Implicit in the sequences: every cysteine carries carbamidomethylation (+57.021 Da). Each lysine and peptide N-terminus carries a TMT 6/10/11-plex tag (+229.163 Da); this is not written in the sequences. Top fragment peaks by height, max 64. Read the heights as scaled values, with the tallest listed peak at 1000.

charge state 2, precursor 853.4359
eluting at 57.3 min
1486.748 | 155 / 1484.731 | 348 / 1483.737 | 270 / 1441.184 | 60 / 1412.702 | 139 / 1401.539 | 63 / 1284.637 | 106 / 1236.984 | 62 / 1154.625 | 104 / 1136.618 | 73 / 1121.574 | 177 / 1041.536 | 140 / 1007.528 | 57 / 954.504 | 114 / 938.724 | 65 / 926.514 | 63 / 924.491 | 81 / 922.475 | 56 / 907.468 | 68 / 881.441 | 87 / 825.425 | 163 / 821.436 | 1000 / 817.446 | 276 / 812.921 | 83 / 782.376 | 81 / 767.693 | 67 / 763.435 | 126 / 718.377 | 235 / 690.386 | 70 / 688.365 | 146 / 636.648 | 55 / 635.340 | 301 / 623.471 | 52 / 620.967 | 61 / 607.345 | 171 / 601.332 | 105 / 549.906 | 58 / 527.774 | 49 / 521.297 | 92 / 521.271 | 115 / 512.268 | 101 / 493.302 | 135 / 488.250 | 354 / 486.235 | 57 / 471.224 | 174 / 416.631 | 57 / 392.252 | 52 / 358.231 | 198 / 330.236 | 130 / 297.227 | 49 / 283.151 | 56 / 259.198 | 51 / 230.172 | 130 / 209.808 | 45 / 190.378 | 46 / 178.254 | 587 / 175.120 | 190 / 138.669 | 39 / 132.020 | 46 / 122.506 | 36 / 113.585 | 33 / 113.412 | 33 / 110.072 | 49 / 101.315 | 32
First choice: GAYNM(+15.99)VHSIPSER, very high, 99%
Chemical formula: C70[13C]4H117N20[15N]O23S
Theoretical neutral mass: 1704.8456 Da
Backbone bonds with an ion: 9 of 12
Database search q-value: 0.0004
Protein match: L-threonine dehydratase (ilvA, B8FYH6)
Observed mass: 1704.857 Da
Matched peaks:
1486.748 | 155 "unknown" / 1484.731 | 348 "unknown" / 1483.737 | 270 "unknown" / 1441.184 | 60 "unknown" / 1412.702 | 139 "unknown" / 1401.539 | 63 "unknown" / 1284.637 | 106 "y11-64" / 1236.984 | 62 "unknown" / 1154.625 | 104 "b9-64" / 1136.618 | 73 "unknown" / 1121.574 | 177 "y10-64" / 1041.536 | 140 "b8-64" / 1007.528 | 57 "y9-64" / 954.504 | 114 "b7-64" / 938.724 | 65 "unknown" / 926.514 | 63 "unknown" / 924.491 | 81 "y8" / 922.475 | 56 "unknown" / 907.468 | 68 "y8-17" / 881.441 | 87 "b6" / 825.425 | 163 "y7" / 821.436 | 1000 "precursor-64^2+" / 817.446 | 276 "b6-64" / 812.921 | 83 "unknown" / 782.376 | 81 "b5" / 767.693 | 67 "unknown" / 763.435 | 126 "unknown" / 718.377 | 235 "b5-64" / 690.386 | 70 "unknown" / 688.365 | 146 "y6" / 636.648 | 55 "unknown" / 635.340 | 301 "b4" / 623.471 | 52 "unknown" / 620.967 | 61 "unknown" / 607.345 | 171 "a4" / 601.332 | 105 "y5" / 549.906 | 58 "unknown" / 527.774 | 49 "unknown" / 521.297 | 92 "b3" / 521.271 | 115 "unknown" / 512.268 | 101 "unknown" / 493.302 | 135 "a3" / 488.250 | 354 "y4" / 486.235 | 57 "unknown" / 471.224 | 174 "y4-17" / 416.631 | 57 "unknown" / 392.252 | 52 "unknown" / 358.231 | 198 "b2" / 330.236 | 130 "a2" / 297.227 | 49 "unknown" / 283.151 | 56 "unknown" / 259.198 | 51 "a1" / 230.172 | 130 "whole tag" / 209.808 | 45 "unknown" / 190.378 | 46 "unknown" / 178.254 | 587 "unknown" / 175.120 | 190 "y1" / 138.669 | 39 "unknown" / 132.020 | 46 "unknown" / 122.506 | 36 "unknown" / 113.585 | 33 "unknown" / 113.412 | 33 "unknown" / 110.072 | 49 "Imm-H" / 101.315 | 32 "unknown"

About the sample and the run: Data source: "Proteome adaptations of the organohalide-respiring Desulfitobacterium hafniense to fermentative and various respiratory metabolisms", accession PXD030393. Sample species: Desulfitobacterium hafniense DCB-2. Experimental condition: strain: DCB-2; material: cells; extract: OFF-Gel peptide fraction; fraction: 09. Protease for the digest: trypsin. Which instrument and fragmentation? Orbitrap Fusion Lumos and HCD.